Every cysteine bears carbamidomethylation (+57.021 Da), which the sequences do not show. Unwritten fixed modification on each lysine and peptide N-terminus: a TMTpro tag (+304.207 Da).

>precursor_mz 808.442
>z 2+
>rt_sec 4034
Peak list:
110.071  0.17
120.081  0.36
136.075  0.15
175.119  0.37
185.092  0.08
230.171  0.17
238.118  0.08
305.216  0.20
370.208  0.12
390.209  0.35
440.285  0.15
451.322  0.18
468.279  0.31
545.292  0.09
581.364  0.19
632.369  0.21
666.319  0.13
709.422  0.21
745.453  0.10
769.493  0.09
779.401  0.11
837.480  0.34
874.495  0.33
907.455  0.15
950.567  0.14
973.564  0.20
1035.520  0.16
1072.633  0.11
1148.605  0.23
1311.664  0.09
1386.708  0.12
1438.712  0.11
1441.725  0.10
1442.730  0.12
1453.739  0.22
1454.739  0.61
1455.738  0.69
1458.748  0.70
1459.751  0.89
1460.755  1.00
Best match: YLQQIFESQR - confident, 99%
Calculated monoisotopic mass: 1614.8690 Da | Matched intensity: 36% | Backbone bonds with an ion: 7 of 9 | Source protein: SWI/SNF-related matrix-associated actin-dependent regulator of chromatin subfamily D member 1 (SMARCD1, Q96GM5) | Location: 342-351 | Observed mass: 1614.869 Da
Fragment assignments:
* 175.119 = y1
* 120.081 = imm F
* 390.209 = y3
* 837.480 = b4
* 468.279 = b1
* 1148.605 = y9
* 709.422 = b3
* 305.216 = cleaved tag
* 581.364 = b2
* 1035.520 = y8
* 907.455 = y7
* 440.285 = a1
* 136.075 = imm Y
* 950.567 = b5
* 666.319 = y5
* 370.208 = internal LQQ
* 779.401 = y6

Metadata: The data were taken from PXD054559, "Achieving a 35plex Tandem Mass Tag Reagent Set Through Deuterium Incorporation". Origin (species): Homo sapiens. Experimental condition: material: cells. Digested with trypsin. Fragment ions were generated by HCD.